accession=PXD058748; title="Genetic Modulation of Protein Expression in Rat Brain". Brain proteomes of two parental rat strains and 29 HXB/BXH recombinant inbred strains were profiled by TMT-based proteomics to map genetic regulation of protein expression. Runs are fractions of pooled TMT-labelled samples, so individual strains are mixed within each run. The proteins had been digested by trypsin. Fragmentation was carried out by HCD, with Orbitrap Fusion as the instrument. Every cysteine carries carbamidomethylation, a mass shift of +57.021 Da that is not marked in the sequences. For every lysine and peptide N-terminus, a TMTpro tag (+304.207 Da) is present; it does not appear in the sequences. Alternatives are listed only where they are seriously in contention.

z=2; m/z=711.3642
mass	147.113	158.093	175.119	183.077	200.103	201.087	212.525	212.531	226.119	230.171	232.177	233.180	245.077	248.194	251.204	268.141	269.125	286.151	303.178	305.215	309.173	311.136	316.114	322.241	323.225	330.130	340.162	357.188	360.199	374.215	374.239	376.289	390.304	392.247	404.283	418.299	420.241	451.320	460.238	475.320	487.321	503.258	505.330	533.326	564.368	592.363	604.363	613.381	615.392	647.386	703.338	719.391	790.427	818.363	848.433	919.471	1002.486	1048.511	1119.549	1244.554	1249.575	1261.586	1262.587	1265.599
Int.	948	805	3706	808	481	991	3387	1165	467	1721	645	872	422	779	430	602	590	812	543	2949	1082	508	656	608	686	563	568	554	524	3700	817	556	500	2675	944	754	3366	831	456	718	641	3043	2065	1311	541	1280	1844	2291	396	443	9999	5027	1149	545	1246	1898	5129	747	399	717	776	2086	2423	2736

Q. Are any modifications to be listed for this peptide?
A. No, none to report.

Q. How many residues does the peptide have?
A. Peptide length = 10 residues.

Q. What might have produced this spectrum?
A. DLADAEEAQR [almost certain, 99%]

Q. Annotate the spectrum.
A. y1-17 158.093; y1 175.119; internal AE-18 183.077; internal AQ 200.103; internal AE 201.087; y2-17 286.151; y2 303.178; intact tag 305.215; internal DAE 316.114; internal AEE 330.130; y3-17 357.188; y3 374.215; a1 392.247; b1 420.241; y4 503.258; a2 505.330; b2 533.326; b3 604.363; y6 703.338; b4 719.391; b5 790.427; y7 818.363; b6 919.471; y9 1002.486; b7 1048.511; b8 1119.549

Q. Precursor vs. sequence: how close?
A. The error is +1.4 ppm, given a calculated m/z of 711.3632.

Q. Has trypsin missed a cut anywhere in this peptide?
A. Zero.

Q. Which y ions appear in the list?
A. y1, y2, y3, y4, y6, y7 and y9.